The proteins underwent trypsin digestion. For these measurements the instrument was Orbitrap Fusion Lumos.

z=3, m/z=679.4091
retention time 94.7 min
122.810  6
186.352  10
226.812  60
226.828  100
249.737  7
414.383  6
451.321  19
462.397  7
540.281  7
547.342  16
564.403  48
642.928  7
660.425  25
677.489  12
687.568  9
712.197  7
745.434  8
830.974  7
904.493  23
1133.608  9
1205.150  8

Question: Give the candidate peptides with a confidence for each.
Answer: [TMTpro]-EILEDLDNLILK[TMTpro]
ID confidence: 99%

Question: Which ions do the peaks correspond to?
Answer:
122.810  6 unassigned
186.352  10 unassigned
226.812  60 unassigned
226.828  100 unassigned
249.737  7 unassigned
414.383  6 unassigned
451.321  19 y1
462.397  7 unassigned
540.281  7 unassigned
547.342  16 b2
564.403  48 y2
642.928  7 unassigned
660.425  25 b3
677.489  12 y3
687.568  9 unassigned
712.197  7 unassigned
745.434  8 unassigned
830.974  7 unassigned
904.493  23 b5
1133.608  9 unassigned
1205.150  8 unassigned

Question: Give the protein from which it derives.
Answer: histidine kinase (B9G79_15510, A0A1Z3NBM1), residues 37 to 48.

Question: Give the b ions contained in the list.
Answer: b2, b3 and b5.